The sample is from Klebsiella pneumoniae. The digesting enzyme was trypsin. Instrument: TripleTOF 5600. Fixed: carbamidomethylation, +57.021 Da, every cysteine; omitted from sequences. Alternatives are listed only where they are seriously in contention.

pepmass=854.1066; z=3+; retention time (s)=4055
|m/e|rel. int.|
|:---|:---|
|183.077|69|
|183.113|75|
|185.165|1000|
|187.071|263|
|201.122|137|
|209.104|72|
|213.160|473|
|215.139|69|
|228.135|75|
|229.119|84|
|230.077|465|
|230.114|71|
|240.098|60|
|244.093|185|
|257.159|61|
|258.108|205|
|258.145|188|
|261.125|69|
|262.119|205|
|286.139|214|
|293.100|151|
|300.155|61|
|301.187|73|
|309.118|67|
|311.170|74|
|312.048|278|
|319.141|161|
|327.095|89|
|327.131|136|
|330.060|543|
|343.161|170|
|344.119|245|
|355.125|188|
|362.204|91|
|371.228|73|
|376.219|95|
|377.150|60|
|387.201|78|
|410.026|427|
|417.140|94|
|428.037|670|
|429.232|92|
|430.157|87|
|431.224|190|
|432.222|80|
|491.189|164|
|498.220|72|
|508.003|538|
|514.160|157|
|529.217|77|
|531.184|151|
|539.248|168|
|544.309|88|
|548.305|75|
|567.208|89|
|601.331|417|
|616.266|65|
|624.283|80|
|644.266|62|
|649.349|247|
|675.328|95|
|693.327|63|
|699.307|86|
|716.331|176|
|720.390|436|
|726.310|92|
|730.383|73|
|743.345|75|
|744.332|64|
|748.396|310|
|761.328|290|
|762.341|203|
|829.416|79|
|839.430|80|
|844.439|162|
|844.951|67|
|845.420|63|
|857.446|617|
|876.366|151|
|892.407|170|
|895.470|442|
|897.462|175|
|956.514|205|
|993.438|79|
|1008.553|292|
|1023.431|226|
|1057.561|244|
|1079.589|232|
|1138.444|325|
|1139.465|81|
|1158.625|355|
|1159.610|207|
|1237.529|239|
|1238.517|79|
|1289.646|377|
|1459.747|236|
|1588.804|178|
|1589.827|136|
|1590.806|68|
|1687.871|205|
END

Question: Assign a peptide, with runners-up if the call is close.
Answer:
1. VINDNFGIVEGLMTTVHATTATQK	near certain

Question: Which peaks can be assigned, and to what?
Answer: 185.165 is a2, 213.160 is b2, 257.159 is y2-H2O, 258.145 is y2-NH3, 286.139 is int(VEG), 300.155 is int(EGL), 319.141 is int(NFG), 343.161 is int(IND), 344.119 is int(NDN), 376.219 is y3, 429.232 is y8²⁺, 432.222 is int(NFGI), 491.189 is int(NDNF), 539.248 is b5-NH3, 548.305 is y5, 649.349 is y6, 720.390 is y7, 730.383 is y14²⁺, 743.345 is b7-NH3, 839.430 is y8-H2O, 844.439 is y16²⁺, 857.446 is y8, 956.514 is y9, 1057.561 is y10, 1158.625 is y11, 1289.646 is y12, 1459.747 is y14, 1588.804 is y15, 1687.871 is y16

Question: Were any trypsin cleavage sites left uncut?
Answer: No.

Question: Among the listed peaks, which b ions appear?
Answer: b2.